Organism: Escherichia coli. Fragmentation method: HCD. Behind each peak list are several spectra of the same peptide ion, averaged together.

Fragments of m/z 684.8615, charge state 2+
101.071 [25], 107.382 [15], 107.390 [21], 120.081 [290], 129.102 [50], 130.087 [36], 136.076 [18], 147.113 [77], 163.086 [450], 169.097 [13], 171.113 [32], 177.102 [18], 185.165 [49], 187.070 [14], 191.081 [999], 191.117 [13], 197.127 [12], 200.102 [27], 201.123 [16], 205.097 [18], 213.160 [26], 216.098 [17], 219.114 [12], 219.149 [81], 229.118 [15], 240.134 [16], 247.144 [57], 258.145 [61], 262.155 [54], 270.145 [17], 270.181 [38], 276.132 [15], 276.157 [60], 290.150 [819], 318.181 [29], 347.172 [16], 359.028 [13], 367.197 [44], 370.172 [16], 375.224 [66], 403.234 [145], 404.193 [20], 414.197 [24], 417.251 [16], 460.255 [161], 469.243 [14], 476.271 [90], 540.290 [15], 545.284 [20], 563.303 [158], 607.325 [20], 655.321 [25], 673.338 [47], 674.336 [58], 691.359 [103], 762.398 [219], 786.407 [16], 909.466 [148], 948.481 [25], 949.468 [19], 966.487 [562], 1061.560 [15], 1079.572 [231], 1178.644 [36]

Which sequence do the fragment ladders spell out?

With a charge of 2+, the precursor at m/z 684.8615 amounts to 1367.708 Da as a neutral molecule.

y series, reading in from the C-terminus, initial value water plus a proton (19.018):
y1 147.113: +128.095 = K
y2 276.157: +129.044 = E
y3 375.224: +99.067 = V
y4 476.271: +101.047 = T
y5 563.303: +87.032 = S
y6 691.359: +128.056 = Q
y7 762.398: +71.039 = A
y8 909.466: +147.068 = F
y9 966.487: +57.021 = G
y10 1079.572: +113.085 = L/I
y11 1178.644: +99.072 = V
MH+ minus the last y ion: 190.07 = F with the terminal +43.01

Series: b; read from: N-terminus; start: a proton (1.007):
b1 191.081: +190.074 = F with the terminal +43.01
b2 290.150: +99.069 = V
b3 403.234: +113.084 = L/I
b4 460.255: +57.021 = G
b5 607.325: +147.070 = F

The peptide that matches is (+43.01)-FVLGFAQSTVEK, with a calculated mass of 1367.709 Da. The mass differences alone cannot distinguish L from I.

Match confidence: 0.99
Labelled peaks: 101.071 is imm. Q, 120.081 is imm. F, 129.102 is y1-H2O, 130.087 is y1-NH3, 147.113 is y1, 163.086 is a1, 171.113 is int(LG), 177.102 is int(GF-CO), 185.165 is int(VL-CO), 191.081 is b1, 191.117 is int(FA-CO), 200.102 is int(AQ), 201.123 is int(TV), 205.097 is int(GF), 213.160 is int(VL), 216.098 is int(QS), 219.114 is int(FA), 229.118 is int(VE), 258.145 is y2-H2O, 262.155 is a2, 270.181 is int(VLG), 276.132 is int(GFA), 276.157 is y2, 290.150 is b2, 318.181 is int(LGF), 347.172 is int(FAQ), 375.224 is y3, 403.234 is b3, 404.193 is int(GFAQ), 417.251 is int(VLGF), 460.255 is b4, 476.271 is y4, 540.290 is y10++, 563.303 is y5, 607.325 is b5, 674.336 is y6-NH3, 691.359 is y6, 762.398 is y7, 909.466 is y8, 948.481 is y9-H2O, 949.468 is y9-NH3, 966.487 is y9, 1061.560 is y10-H2O, 1079.572 is y10, 1178.644 is y11